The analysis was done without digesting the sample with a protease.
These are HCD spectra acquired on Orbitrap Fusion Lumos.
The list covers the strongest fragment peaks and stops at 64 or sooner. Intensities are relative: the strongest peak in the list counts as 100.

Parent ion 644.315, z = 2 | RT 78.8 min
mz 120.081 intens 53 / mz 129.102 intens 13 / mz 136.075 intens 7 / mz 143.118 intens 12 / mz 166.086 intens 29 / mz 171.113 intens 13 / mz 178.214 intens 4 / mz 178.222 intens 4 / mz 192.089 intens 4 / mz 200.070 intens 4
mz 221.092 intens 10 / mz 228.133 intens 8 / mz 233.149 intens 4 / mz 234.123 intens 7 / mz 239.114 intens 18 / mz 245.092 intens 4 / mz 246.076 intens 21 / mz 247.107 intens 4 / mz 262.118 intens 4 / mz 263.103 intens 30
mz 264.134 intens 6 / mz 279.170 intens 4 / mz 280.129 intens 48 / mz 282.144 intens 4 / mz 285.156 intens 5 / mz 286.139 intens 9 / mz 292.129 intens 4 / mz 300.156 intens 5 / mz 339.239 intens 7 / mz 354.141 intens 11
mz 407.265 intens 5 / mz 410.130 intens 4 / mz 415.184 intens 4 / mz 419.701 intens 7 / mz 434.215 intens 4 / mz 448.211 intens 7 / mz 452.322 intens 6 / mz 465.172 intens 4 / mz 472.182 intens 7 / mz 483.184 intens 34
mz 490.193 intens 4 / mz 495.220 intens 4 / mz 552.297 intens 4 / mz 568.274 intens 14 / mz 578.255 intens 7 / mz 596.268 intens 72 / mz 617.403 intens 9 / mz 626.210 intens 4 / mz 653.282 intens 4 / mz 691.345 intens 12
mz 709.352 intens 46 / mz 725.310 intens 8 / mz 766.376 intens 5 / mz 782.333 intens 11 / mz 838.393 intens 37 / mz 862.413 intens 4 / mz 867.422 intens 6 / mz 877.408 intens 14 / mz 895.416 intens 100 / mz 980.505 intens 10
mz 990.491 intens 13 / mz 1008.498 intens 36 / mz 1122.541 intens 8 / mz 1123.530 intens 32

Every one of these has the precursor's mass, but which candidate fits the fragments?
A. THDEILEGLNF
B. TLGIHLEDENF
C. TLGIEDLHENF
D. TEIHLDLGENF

Which one? A, THDEILEGLNF. Series b and y, matched ions: 13 for A, 4 for B, 4 for C and 5 for D.

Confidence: secure, 99%
Ion assignments:
ion	m/z
y1	166.09
y2	280.13
b2	239.11
b3	354.14
b4	483.18
b5	596.27
b6	709.35
b7	838.39
b7 2+	419.70
b8	895.42
b8 2+	448.21
b9	1008.50
b10	1122.54
y2-H2O	262.12
y2-NH3	263.10
b4-H2O	465.17
b5-H2O	578.26
b6-H2O	691.35
b8-H2O	877.41
b9-H2O	990.49
a5	568.27
a8	867.42
a9	980.51
internal GL-CO	143.12
internal GL	171.11
internal LN	228.13
internal LEG-H2O	282.14
internal GLN	285.16
internal LEG	300.16
internal HDEI	495.22
F immonium	120.08